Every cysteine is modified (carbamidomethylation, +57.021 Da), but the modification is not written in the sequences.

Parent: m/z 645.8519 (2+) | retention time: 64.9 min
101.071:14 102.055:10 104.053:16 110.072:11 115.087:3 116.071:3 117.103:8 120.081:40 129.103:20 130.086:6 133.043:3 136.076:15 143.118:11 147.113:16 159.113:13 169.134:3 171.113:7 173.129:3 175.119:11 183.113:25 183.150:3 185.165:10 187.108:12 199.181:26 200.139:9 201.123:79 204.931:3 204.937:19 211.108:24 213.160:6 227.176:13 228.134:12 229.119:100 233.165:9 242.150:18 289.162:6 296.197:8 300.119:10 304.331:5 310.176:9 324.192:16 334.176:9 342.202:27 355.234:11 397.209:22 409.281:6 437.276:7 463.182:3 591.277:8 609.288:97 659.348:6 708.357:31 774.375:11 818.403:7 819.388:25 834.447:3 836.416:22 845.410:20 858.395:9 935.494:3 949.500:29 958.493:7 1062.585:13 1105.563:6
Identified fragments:
- y1 +K, 147.113
- y2 +Y, 310.176
- y3 +S, 397.209
- y5 +PD, 609.288
- y6 +V, 708.357
- y7 +Q, 836.416
- y8 +I, 949.500
- y9 +I, 1062.585
- b2 +EV, 229.119
- b3 +I, 342.202
- y1-H2O, 129.103
- y1-NH3, 130.086
- y5-H2O, 591.277
- y7-H2O, 818.403
- y7-NH3, 819.388
- b2-H2O, 211.108
- b3-H2O, 324.192
- b4-H2O, 437.276
- a1, 102.055
- a2, 201.123
- internal VI-CO, 185.165
- internal II-CO, 199.181
- internal QV-CO, 200.139
- internal VI, 213.160
- internal II, 227.176
- internal QV, 228.134
- internal IQ, 242.150
- internal PDS, 300.119
- internal IIQ, 355.234
- internal PDSY, 463.182
- Imm-Q, 101.071
- Imm-Y, 136.076
Proposed sequence: EVIIQVPDSYK [99%]
PTMs: none
Precursor error: +2.0 ppm
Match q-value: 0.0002

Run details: Peptides were produced with trypsin as the protease. The mass spectrometer was Q Exactive.